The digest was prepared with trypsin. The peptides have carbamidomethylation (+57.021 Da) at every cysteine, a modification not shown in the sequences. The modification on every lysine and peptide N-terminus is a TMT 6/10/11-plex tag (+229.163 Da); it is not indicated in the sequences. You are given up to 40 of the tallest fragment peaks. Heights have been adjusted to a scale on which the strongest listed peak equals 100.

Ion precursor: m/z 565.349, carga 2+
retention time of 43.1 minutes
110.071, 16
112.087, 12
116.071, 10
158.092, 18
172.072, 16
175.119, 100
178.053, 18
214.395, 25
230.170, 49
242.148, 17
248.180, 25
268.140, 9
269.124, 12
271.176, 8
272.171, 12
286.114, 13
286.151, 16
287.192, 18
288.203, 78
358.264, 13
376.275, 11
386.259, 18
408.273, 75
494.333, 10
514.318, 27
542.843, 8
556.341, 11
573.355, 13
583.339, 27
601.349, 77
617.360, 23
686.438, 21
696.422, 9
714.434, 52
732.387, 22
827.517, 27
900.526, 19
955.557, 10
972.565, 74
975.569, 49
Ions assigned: 175.119 -> y1, 287.192 -> b1, 386.259 -> b2, 514.318 -> b3, 601.349 -> b4, 714.434 -> b5, 827.517 -> b6, 158.092 -> y1-NH3, 286.151 -> y2-NH3, 583.339 -> b4-H2O, 696.422 -> b5-H2O, 358.264 -> a2, 573.355 -> a4, 686.438 -> a5, 556.341 -> prec-H2O++, 112.087 -> imm. R-NH3, 230.170 -> whole tag
Candidate: GVQSILQR - 50%; else GVQSLLQR - 50%
These differ only by I and L, which have the same mass.
Neutral mass: 1128.683 Da